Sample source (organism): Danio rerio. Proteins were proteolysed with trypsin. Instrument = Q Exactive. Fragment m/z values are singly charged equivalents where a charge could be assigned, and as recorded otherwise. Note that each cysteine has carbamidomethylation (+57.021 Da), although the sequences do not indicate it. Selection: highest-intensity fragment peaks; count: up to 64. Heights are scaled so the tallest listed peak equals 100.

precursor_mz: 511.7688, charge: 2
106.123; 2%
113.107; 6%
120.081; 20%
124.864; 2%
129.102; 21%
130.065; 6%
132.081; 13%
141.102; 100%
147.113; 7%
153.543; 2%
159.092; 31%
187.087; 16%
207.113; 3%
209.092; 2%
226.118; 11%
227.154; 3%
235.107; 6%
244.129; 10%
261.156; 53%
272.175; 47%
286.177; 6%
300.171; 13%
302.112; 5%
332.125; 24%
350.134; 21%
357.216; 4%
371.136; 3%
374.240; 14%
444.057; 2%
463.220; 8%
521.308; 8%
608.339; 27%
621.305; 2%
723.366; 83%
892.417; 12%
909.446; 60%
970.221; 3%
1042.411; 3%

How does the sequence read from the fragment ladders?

With m/z 511.7688 and charge 2+, the precursor has a neutral mass of 1021.523 Da.

y ladder from the C-terminus, baseline water + proton = 19.018:
y1 147.113: +128.095 = K
y2 261.156: +114.043 = N
y3 374.240: +113.084 = L/I
y4 521.308: +147.068 = F
y5 608.339: +87.031 = S
y6 723.366: +115.027 = D
y7 909.446: +186.080 = W
What remains between the final y ion and the whole peptide (MH+)? 113.08 = L/I

The matched peptide reads IWDSFLNK and has a calculated mass of 1021.523 Da. Telling L from I takes more than these masses.

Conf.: 0.99
Explained peaks: 147.113 is y1; 261.156 is y2; 374.240 is y3; 521.308 is y4; 608.339 is y5; 723.366 is y6; 909.446 is y7; 300.171 is b2; 129.102 is y1-H2O; 244.129 is y2-NH3; 357.216 is y3-NH3; 892.417 is y7-NH3; 272.175 is a2; 207.113 is internal-SF-CO; 235.107 is internal-SF; 302.112 is internal-WD; 332.125 is internal-DSF-H2O; 350.134 is internal-DSF; 463.220 is internal-DSFL; 120.081 is immonium F; 159.092 is immonium W